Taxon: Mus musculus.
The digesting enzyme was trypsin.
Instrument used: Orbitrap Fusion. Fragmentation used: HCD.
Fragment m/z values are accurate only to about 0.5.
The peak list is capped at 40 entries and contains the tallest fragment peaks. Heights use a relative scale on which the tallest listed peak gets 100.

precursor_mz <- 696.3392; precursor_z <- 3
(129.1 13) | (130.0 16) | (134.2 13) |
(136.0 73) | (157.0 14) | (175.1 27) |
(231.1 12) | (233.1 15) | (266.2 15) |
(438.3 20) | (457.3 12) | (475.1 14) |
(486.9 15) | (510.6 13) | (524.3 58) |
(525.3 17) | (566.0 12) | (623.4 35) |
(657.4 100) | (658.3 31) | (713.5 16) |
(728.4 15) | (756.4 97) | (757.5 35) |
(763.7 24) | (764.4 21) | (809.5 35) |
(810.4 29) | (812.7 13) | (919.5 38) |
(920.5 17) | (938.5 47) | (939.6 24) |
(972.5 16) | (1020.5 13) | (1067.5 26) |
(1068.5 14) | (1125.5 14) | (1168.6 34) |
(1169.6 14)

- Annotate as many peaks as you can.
  y1 +R (175.1); y4 +SYV (524.3); y5 +V (623.4); y7 +DA (809.5); y8 +E (938.5); y9 +E (1067.5); y10 +T (1168.6); b5 (457.3); b7 +AE (657.4); b8 +V (756.4); b9 +Y (919.5); b10 +T (1020.5); a1 (129.1); Imm-Y (136.0); y4 M+1 (525.3); b7 M+1 (658.3); b8 M+1 (757.5); y8 M+1 (939.6); y9 M+1 (1068.5); y10 M+1 (1169.6)

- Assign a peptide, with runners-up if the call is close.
  RGGVSAEVYTEEDAVSYVR (confidence 99%)

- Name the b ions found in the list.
  b5, b7, b8, b9 and b10.

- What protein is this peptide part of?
  cAMP-dependent protein kinase type I-beta regulatory subunit (Prkar1b, P12849), residues 97 to 115.